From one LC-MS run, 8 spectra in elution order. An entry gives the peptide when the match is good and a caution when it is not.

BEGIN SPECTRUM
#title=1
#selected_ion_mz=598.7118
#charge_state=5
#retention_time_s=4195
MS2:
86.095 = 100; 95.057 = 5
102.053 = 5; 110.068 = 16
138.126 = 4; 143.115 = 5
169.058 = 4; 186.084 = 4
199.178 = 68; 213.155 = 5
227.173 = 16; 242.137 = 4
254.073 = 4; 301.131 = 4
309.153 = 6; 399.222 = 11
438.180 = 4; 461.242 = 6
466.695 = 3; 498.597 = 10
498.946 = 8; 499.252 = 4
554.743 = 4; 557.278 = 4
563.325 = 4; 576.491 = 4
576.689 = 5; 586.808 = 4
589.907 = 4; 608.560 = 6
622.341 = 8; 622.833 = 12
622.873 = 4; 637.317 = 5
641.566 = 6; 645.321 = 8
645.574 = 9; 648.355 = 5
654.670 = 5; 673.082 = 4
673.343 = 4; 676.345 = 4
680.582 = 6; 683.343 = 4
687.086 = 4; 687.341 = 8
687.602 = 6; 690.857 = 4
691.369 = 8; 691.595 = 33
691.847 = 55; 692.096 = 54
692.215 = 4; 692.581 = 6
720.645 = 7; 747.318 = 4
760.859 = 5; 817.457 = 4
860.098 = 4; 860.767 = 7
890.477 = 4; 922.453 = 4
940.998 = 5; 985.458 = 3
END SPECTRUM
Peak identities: 242.14 [y5++], 399.22 [y8++ +ASR], 586.81 [y11++ +FID], 622.34 [y12++ +A], 690.86 [y13++ +H], 498.60 [y14+++ +I], 860.10 [y23+++], 227.17 [b2 +LI], 461.24 [b12+++], 199.18 [a2], 309.15 [internal-PGGP], 86.10 [immonium L/I], 110.07 [immonium H]
Sequences that fit:
1) LIGQFNYHHTIGDIHAFIDASRPGGPR: 90%
PTMs: none
Share of listed intensity explained: 40%
Bond coverage: 9 of 26

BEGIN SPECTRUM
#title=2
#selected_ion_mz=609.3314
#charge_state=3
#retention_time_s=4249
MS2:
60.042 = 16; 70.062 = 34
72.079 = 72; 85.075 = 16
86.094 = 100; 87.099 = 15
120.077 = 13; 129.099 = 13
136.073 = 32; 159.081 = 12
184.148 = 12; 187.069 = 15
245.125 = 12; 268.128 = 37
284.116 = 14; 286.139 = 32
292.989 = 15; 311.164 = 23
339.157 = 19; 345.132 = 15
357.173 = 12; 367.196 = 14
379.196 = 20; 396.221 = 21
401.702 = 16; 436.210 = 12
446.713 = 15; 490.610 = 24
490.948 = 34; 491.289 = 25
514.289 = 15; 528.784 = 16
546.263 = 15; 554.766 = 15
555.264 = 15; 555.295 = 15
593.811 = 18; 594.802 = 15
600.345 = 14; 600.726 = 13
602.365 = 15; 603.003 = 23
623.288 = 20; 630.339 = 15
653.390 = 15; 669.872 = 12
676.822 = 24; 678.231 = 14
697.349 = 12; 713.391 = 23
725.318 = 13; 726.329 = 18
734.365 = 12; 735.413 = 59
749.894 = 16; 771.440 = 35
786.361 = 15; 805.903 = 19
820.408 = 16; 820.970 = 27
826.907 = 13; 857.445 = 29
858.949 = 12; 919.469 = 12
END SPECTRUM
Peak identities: 820.41 [y6], 919.47 [y7 +V], 630.34 [y10++ +NLI], 735.41 [y12++ +PI], 514.29 [y13+++ +A], 187.07 [b2 +EG], 286.14 [b3 +V], 357.17 [b4 +A], 401.70 [y6-H2O++], 268.13 [b3-H2O], 436.21 [b5-H2O], 396.22 [internal-APIN], 70.06 [immonium P], 72.08 [immonium V], 86.09 [immonium L/I]
Sequences that fit:
1) EGVAPINLIVEHELHR: 90%
PTMs: none
Share of listed intensity explained: 35%
Bond coverage: 6 of 15

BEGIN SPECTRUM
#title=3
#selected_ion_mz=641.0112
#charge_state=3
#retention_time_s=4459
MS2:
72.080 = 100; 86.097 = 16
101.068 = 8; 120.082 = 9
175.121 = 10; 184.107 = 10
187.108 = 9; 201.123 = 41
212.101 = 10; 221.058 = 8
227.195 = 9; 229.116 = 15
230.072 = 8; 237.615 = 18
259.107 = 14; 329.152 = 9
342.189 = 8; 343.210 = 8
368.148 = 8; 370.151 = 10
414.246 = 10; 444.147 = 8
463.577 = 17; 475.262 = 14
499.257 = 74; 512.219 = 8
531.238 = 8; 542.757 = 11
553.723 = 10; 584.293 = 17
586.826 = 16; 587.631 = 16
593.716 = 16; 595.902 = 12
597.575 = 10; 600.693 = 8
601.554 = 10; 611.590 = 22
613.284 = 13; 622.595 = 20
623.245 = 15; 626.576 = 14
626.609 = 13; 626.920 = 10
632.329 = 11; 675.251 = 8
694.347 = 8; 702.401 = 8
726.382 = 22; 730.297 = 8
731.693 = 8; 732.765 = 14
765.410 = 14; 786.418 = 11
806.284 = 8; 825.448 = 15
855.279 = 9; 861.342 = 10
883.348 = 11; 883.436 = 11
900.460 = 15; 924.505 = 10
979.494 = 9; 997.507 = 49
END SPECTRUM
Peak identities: 786.42 [y6], 900.46 [y7 +N], 997.51 [y8 +P], 499.26 [y8++], 229.12 [b2 +DI], 613.28 [b5 +QQQ], 726.38 [b6 +L], 825.45 [b7 +V], 924.51 [b8 +V], 883.44 [y7-NH3], 979.49 [y8-H2O], 201.12 [a2], 184.11 [internal-PN-CO], 212.10 [internal-PN], 72.08 [immonium V], 86.10 [immonium L/I]
Sequences that fit:
1) DIQQQLVVPNWDQPLK: 90%
PTMs: none
Share of listed intensity explained: 44%
Bond coverage: 7 of 15

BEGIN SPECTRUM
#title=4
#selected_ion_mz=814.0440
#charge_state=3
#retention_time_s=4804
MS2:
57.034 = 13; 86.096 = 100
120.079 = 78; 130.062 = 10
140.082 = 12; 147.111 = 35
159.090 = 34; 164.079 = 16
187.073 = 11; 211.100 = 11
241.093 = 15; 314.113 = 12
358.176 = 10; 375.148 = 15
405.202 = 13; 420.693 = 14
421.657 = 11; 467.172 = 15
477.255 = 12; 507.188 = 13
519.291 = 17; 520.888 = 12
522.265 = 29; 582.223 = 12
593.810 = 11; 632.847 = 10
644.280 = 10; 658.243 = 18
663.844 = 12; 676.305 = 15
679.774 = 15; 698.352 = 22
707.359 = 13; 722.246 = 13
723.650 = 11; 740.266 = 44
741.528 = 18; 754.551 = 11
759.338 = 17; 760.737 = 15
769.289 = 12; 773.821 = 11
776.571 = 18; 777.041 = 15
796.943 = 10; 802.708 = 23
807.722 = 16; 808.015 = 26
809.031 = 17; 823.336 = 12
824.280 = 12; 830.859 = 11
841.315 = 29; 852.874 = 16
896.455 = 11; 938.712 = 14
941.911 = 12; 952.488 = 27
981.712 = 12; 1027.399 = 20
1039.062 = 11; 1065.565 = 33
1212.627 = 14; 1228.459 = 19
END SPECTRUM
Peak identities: 147.11 [y1 +K], 467.17 [y3 +C[Carbamidomethyl]C[Carbamidomethyl]], 740.27 [y6 +GTD], 841.32 [y7 +T], 1027.40 [y8 +W], 1228.46 [y10 +NS], 522.27 [b5], 952.49 [b9], 1065.57 [b10 +I], 1212.63 [b11 +F], 663.84 [b12++ +N], 707.36 [b13++ +S], 722.25 [y6-H2O], 824.28 [y7-NH3], 698.35 [b13-H2O++], 375.15 [internal-TGTD], 86.10 [immonium L/I], 120.08 [immonium F], 159.09 [immonium W]
Sequences that fit:
1) AALHEPYLGIFNSWTGTDC[Carbamidomethyl]C[Carbamidomethyl]K: 99%
PTMs: carbamidomethylation on C19 and carbamidomethylation on C20
Share of listed intensity explained: 48%
Bond coverage: 10 of 20

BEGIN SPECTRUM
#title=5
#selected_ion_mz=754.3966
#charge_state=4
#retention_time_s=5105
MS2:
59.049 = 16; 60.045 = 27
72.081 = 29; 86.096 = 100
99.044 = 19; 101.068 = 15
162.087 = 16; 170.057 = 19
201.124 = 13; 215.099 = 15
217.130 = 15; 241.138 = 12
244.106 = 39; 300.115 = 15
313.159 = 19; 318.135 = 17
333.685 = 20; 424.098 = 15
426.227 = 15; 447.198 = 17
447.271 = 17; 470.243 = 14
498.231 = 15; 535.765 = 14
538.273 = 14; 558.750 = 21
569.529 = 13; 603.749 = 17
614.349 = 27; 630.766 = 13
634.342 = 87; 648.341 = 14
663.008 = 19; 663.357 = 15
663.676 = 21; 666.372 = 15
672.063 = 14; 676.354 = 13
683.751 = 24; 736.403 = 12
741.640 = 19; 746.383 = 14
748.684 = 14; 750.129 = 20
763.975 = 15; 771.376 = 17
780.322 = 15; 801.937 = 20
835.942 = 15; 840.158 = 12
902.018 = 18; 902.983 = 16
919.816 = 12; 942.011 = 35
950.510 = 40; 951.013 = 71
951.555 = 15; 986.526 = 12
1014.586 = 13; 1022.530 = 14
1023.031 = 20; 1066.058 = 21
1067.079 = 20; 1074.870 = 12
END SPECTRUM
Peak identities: 538.27 [y4], 666.37 [y5 +K], 333.69 [y5++], 614.35 [y10++], 950.51 [y16++], 663.01 [y17+++ +S], 1022.53 [y18++ +G], 1066.06 [y19++ +S], 244.11 [b2 +WG], 771.38 [b7], 942.01 [y16-NH3++], 750.13 [p-NH3++++], 60.05 [immonium S], 72.08 [immonium V], 86.10 [immonium L/I], 951.01 [y16++ isotope], 1023.03 [y18++ isotope]
Sequences that fit:
1) WGVNVQSLSGSPSNFQVYTALLKPHER: 90%
PTMs: none
Share of listed intensity explained: 40%
Bond coverage: 9 of 26

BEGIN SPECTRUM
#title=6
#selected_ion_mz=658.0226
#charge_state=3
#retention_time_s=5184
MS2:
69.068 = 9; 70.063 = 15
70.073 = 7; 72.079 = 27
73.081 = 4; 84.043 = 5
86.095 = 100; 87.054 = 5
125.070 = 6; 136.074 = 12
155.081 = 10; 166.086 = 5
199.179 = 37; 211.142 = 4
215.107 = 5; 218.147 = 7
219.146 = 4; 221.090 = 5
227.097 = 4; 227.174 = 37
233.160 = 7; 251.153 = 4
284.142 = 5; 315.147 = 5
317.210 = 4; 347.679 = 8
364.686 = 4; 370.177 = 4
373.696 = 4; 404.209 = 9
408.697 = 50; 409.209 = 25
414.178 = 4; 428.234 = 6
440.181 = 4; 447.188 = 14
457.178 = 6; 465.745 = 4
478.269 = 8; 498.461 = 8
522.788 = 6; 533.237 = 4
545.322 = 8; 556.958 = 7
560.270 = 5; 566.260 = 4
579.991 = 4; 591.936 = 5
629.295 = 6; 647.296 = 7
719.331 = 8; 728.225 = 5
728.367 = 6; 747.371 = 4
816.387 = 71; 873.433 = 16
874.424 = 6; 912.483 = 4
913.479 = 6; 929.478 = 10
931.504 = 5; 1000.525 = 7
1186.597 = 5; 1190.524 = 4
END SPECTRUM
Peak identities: 218.15 [y2 +AK], 404.21 [y4 +GE], 719.33 [y6 +WE], 816.39 [y7 +P], 408.70 [y7++], 929.48 [y8 +I], 1000.53 [y9 +A], 1186.60 [y11 +SV], 873.43 [y16++], 227.17 [b2 +II], 199.18 [a2], 155.08 [internal-PG], 211.14 [internal-IP], 221.09 [internal-GY], 560.27 [internal-PGYEI], 647.30 [internal-PGYEIS], 70.06 [immonium P], 72.08 [immonium V], 84.04 [immonium E-H2O], 86.10 [immonium L/I], 136.07 [immonium Y]
Sequences that fit:
1) IIPGYEISVAIPWEGEAK: 90%
PTMs: none
Share of listed intensity explained: 64%
Bond coverage: 8 of 17

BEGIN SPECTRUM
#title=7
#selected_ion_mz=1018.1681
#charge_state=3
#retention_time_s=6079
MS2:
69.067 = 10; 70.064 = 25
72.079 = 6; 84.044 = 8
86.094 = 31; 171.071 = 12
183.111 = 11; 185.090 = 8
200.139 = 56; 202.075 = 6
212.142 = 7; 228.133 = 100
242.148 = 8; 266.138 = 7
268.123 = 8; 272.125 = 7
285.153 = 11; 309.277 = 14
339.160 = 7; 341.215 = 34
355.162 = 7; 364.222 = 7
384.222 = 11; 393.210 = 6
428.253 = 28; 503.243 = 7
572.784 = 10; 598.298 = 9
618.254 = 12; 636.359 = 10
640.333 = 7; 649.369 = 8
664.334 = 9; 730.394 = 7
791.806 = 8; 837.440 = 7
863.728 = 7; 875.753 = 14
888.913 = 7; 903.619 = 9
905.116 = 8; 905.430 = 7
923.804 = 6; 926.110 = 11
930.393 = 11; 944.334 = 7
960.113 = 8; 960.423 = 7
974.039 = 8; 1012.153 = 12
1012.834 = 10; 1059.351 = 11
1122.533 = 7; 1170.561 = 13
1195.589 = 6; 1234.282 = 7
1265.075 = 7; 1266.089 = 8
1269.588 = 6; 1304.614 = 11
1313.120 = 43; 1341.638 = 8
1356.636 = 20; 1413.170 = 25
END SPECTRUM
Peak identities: 664.33 [y6], 1195.59 [y10], 598.30 [y10++], 1170.56 [y19++], 1313.12 [y22++ +PST], 1356.64 [y23++ +S], 1413.17 [y24++ +L], 228.13 [b2 +NI], 341.22 [b3 +L], 428.25 [b4 +S], 1304.61 [y22-NH3++], 200.14 [a2], 1012.15 [p-H2O+++], 185.09 [internal-SP], 272.13 [internal-SPS], 70.06 [immonium P], 72.08 [immonium V], 86.09 [immonium L/I]
Sequences that fit:
1) NILSPSTPFFFNTLYDPYRDGADFVR: 60%

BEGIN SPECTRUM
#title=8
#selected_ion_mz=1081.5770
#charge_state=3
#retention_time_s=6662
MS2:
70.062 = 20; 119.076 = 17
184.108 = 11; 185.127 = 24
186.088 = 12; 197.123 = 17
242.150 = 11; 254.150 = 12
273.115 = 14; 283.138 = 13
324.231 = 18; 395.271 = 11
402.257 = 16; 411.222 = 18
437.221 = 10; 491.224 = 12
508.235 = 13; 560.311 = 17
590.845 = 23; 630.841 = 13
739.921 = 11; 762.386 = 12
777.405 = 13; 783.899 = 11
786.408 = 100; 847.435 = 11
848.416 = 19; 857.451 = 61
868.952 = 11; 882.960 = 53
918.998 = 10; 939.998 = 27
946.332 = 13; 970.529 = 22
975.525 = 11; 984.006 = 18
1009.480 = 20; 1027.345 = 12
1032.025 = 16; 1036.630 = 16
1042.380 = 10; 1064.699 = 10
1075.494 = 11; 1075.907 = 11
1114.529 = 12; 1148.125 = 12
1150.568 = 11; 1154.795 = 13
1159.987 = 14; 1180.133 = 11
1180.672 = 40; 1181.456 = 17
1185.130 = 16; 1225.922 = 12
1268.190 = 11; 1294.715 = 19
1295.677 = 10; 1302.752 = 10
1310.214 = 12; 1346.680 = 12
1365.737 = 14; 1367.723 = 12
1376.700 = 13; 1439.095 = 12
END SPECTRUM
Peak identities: 560.31 [y5], 786.41 [y7 +PE], 857.45 [y8 +A], 970.53 [y9 +L], 1180.67 [y11 +PL], 590.85 [y11++], 1294.72 [y12 +N], 1365.74 [y13 +A], 739.92 [y14++ +L], 1310.21 [y26++], 847.44 [b17++], 882.96 [b18++ +A], 1032.03 [b21++ +LAN], 1180.13 [y24-H2O++], 508.24 [b5-NH3], 1185.13 [b24-NH3++], 1376.70 [b28-H2O++], 184.11 [a2], 1075.91 [p-NH3+++], 185.13 [internal-AL], 186.09 [internal-AN], 242.15 [internal-GAL], 324.23 [internal-PLL], 411.22 [internal-PEAL]
Sequences that fit:
1) NPEALVLEAIHSAGYAGALANPLLAPESAINR: 90%
PTMs: none
Share of listed intensity explained: 51%
Bond coverage: 10 of 31

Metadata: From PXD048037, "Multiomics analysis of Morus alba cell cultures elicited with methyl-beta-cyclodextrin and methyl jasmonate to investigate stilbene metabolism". Taxonomy: Morus alba. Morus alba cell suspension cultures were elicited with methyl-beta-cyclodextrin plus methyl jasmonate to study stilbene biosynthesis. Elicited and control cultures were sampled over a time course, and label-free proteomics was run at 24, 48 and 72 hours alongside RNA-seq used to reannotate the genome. Sample conditions: material: suspension culture cells; extract: total protein, phenol extraction, tryptic digest; treatment: control (unelicited); time: 72 h. The proteins had been digested by trypsin. Note that the data were acquired on 6550 iFunnel Q-TOF LC/MS with CID fragmentation.